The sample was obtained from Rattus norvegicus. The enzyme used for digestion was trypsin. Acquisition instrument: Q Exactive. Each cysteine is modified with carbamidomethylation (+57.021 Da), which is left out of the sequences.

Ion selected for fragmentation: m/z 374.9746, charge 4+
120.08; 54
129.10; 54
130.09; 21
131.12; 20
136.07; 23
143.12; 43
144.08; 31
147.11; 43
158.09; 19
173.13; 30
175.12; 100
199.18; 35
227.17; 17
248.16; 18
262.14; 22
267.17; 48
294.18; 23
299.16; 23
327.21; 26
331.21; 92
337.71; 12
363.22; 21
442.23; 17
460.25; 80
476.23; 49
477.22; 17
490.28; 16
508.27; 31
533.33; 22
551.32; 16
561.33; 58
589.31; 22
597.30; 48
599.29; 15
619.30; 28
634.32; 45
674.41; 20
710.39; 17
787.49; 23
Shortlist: {"GLRPHLLIHEGVR": "99%"}
PTMs: none
Molecular formula: C67H113N23O16
Share of listed intensity explained: 50%
Cleavages seen: 8 of 12
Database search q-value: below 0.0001
Stretches of unproven order: G1-R3, P4-H5, G11-V12
Peak labels:
- 175.12: y1
- 331.21: y3
- 460.25: y4
- 597.30: y5
- 299.16: y5^2
- 710.39: y6
- 327.21: b3
- 561.33: b5
- 674.41: b6
- 337.71: b6^2
- 787.49: b7
- 158.09: y1-NH3
- 442.23: y4-H2O
- 143.12: a2
- 533.33: a5
- 199.18: internal LL-CO
- 227.17: internal LL